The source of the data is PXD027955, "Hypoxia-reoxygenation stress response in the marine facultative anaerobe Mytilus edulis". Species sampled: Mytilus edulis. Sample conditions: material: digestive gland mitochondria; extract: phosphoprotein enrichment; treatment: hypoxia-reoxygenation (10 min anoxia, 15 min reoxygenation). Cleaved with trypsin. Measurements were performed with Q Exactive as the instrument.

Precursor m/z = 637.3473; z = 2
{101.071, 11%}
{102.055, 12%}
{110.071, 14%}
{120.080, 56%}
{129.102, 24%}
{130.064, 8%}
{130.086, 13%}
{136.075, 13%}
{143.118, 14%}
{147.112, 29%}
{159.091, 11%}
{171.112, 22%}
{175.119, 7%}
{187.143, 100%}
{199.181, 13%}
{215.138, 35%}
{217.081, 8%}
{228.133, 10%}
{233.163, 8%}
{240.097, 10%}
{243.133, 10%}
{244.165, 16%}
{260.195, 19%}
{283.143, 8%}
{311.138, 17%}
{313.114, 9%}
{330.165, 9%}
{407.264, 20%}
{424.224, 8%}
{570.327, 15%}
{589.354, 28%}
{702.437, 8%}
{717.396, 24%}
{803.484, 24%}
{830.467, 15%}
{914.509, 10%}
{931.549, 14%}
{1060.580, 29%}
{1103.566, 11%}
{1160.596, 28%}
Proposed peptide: LGGSEIFYFLK
Assignment confidence: almost certain, 99%
Theoretical neutral mass: 1272.6754 Da; Share of listed intensity explained: 44%; Source protein: Dolichol-phosphate mannosyltransferase subunit 1 (MEDL_14449, A0A8S3QXZ8); Location: 222-232; Order not fixed by the main ion series: S4-I6
Interpreted peaks: immonium E 102.055 | immonium F 120.080 | y1-H2O 129.102 | y1-NH3 130.086 | immonium Y 136.075 | a2 143.118 | y1 147.112 | b2 171.112 | b3 228.133 | y2 260.195 | internal SEI 330.165 | y3 407.264 | internal IFY 424.224 | y4 570.327 | y5 717.396 | y9 1103.566 | y10 1160.596